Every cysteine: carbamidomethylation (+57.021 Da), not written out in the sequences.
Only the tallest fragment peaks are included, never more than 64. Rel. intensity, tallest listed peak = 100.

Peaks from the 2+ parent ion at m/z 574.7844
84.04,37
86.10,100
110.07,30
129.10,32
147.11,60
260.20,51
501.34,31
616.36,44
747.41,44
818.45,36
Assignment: QSDAMDQLIK (prob. 99%)
Molecular formula: C47H81N13O18S
Calculated mass: 1147.5543 Da
Error: -0.1 ppm
Explained intensity: 94%
Bond coverage: 6 of 9
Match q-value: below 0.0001
Precursor neutral mass: 1147.554 Da
Peaks accounted for: 84.04 is immonium Q-NH3; 86.10 is immonium L/I; 129.10 is y1-H2O; 147.11 is y1; 260.20 is y2; 501.34 is y4; 616.36 is y5; 747.41 is y6; 818.45 is y7

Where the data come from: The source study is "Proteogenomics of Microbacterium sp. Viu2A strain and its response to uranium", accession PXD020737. The sample analysed here came from Microbacterium sp. Sample details: strain: Viu2A. The digest was prepared with trypsin. The instrument was Q Exactive HF.